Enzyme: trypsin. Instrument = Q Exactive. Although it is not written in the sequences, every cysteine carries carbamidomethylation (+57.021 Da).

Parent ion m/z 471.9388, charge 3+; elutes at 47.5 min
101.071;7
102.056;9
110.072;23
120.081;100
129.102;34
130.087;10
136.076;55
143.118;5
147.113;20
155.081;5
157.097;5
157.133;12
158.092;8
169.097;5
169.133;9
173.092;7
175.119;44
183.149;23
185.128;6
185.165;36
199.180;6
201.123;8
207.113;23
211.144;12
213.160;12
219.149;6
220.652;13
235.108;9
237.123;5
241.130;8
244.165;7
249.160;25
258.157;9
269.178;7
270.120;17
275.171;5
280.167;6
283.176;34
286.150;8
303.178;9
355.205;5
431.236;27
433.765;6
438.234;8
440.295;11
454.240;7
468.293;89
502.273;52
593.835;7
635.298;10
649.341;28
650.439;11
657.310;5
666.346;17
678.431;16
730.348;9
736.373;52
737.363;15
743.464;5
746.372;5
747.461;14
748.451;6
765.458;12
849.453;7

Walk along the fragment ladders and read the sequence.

Converting the precursor at m/z 471.9388 (3+) to neutral mass gives 1412.795 Da.

y series (read from the C-terminus; start 19.018, water plus a proton):
y1 175.119: +156.101 = R
y2 303.178: +128.059 = Q
y3 431.236: +128.058 = Q
y4 502.273: +71.037 = A
y5 649.341: +147.068 = F
y6 736.373: +87.032 = S
y7 849.453: +113.080 = L/I
How far from the last y ion to MH+? 564.35 = an unassigned stretch

b series, N-terminal residue first, counted from a proton (1.007):
b2 258.157: +257.150 = possibly E + K, or R + T (order not shown)
b3 355.205: +97.048 = P
b4 468.293: +113.088 = L/I
b6 678.431: +210.138 = possibly L/I + P (order not shown)
b7 765.458: +87.027 = S

Joining the ladders at b 468.293 and y 849.453: 97.06 = P

What the steps support is (257.150 Da)PLPLSFAQQR; they leave the rest open. I and L are not distinguished.

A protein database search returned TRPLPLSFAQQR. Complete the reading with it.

- TR: calculated 257.149, observed 257.150
The whole peptide comes to 1412.789 Da, against 1412.795 measured.

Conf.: 0.99
Assigned peaks:
Imm-Q	101.071
Imm-F	120.081
y1-NH3	158.092
y1	175.119
internal PL-CO	183.149
internal LS	201.123
internal SF-CO	207.113
internal PL	211.144
internal SF	235.108
b2-NH3	241.130
b2	258.157
b5++	283.176
y2-NH3	286.150
y2	303.178
b3	355.205
y3	431.236
a4	440.295
b4	468.293
y4	502.273
y5	649.341
a6	650.439
b6	678.431
y6	736.373
b7	765.458
y7	849.453